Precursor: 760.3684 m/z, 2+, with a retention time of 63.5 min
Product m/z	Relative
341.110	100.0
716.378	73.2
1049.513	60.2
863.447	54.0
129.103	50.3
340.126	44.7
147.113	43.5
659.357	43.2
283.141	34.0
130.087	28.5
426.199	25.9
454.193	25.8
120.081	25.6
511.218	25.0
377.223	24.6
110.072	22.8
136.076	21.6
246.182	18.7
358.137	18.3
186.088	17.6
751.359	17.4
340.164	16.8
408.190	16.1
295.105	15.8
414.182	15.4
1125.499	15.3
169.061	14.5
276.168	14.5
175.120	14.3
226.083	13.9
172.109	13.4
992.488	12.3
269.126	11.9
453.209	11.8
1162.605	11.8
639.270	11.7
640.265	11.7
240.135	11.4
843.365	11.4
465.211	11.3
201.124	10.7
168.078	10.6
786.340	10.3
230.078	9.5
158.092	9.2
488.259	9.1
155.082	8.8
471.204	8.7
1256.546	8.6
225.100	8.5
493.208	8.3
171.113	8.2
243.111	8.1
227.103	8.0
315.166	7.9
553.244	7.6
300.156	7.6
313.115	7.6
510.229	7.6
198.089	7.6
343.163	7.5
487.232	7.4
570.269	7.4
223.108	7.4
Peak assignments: y1 +K 147.113; y2 +V 246.182; y3 +M 377.223; y6 +PGQ 659.357; y7 +G 716.378; y8 +F 863.447; y9 +E 992.488; y10 +G 1049.513; y11 +L 1162.605; b2 +QG 186.088; b3 +G 243.111; b4 +D 358.137; y1-18 129.103; y1-17 130.087; y4-17 488.259; b2-18 168.078; b2-17 169.061; b3-18 225.100; b3-17 226.083; b4-18 340.126; b4-17 341.110; b5-18 453.209; b5-17 454.193; b6-18 510.229; b6-17 511.218; b7-18 639.270; b7-17 640.265; b8-18 786.340; b9-18 843.365; b12-18 1125.499; b13-18 1256.546; a2 158.092; p-18^2 751.359; internal GP 155.082; internal LG 171.113; internal GGD 230.078; internal PGQ 283.141; internal LGE 300.156; internal GPGQ 340.164; internal GGDL 343.163; internal PGQM 414.182; imm F 120.081
Hits: {"QGGDLGEFGPGQMVK": 0.99}
PTMs: none; Elemental formula: C65H102N18O22S; Theoretical neutral mass: 1518.7137 Da; Error: +5.6 ppm; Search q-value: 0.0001; Observed mass: 1518.722 Da

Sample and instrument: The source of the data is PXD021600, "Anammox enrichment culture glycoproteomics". The study's record names Candidatus Kuenenia stuttgartensis and Candidatus Brocadia sapporoensis. Sample conditions: material: enrichment culture biomass. Protease used: trypsin. Data were collected with HCD fragmentation on Q Exactive.